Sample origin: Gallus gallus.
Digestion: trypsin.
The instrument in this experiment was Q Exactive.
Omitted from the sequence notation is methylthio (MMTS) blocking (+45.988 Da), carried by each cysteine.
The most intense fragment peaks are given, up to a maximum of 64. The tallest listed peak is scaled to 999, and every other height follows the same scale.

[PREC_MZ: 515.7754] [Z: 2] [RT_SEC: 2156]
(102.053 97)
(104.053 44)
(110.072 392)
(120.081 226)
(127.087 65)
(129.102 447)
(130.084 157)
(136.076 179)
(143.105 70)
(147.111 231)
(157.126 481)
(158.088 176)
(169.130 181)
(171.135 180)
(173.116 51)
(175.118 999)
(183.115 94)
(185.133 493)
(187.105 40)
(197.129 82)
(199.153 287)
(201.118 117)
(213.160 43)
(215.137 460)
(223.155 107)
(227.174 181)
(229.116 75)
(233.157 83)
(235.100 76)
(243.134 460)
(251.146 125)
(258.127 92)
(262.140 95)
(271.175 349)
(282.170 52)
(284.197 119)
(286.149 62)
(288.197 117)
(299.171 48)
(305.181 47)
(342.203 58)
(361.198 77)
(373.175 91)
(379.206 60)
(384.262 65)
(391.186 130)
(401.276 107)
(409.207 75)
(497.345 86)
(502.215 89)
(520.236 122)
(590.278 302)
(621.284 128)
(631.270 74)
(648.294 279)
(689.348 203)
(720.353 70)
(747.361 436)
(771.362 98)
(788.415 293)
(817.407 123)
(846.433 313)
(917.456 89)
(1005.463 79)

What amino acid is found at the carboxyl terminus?
K, that is, lysine.

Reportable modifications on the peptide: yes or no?
None.

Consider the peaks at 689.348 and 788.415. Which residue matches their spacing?
The peaks are 99.067 apart, matching valine (V) with residue mass 99.068.

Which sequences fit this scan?
LEVVAQEDK 99%

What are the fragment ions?
147.111 y1 +K
262.140 y2 +D
391.186 y3 +E
590.278 y5 +AQ
689.348 y6 +V
788.415 y7 +V
917.456 y8 +E
243.134 b2 +LE
342.203 b3 +V
129.102 y1-H2O
373.175 y3-H2O
502.215 y4-NH3
215.137 a2
299.171 internal-VAQ